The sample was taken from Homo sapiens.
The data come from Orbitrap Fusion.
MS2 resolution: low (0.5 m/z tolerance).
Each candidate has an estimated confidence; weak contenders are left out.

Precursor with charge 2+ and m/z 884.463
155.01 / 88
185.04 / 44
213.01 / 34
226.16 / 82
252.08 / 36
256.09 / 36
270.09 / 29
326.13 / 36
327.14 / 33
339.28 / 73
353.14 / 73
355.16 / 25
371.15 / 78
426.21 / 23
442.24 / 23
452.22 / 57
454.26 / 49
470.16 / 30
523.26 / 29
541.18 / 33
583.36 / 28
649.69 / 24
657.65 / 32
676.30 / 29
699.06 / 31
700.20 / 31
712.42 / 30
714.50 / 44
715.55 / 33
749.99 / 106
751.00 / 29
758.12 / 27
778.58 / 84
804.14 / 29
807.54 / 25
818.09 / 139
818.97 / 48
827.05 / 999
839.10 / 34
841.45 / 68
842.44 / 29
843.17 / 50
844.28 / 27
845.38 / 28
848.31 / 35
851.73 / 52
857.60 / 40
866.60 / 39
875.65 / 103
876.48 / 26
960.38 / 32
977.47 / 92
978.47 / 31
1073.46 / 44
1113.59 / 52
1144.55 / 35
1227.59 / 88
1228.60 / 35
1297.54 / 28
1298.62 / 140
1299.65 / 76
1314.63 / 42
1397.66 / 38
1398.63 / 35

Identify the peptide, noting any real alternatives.
DPGTVANK(+8.01)K(+8.01)EEEDLAK(+8.01) [confident, 99%]

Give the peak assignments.
155.01	y1
226.16	y2
339.28	y3
454.26	y4
583.36	y5
712.42	y6
841.45	y7
977.47	y8
1113.59	y9
1227.59	y10
1298.62	y11
1397.66	y12
749.99	y13^2
778.58	y14^2
827.05	y15^2
213.01	b2
270.09	b3
371.15	b4
470.16	b5
541.18	b6
1314.63	b12
960.38	y8-NH3
818.09	y15-H2O^2
252.08	b3-H2O
353.14	b4-H2O
452.22	b5-H2O
523.26	b6-H2O
1297.54	b12-NH3
185.04	a2
442.24	a5
875.65	precursor-H2O^2
842.44	y7 M+1
978.47	y8 M+1
1228.60	y10 M+1
1299.65	y11 M+1
1398.63	y12 M+1

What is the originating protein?
Signal transducing adapter molecule 1 (STAM, Q92783), residues 163 to 178.

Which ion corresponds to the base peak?
Peak m/z 827.05 -> y15^2: the last 15 residues (PGTVANKKEEEDLAK), charge 2+.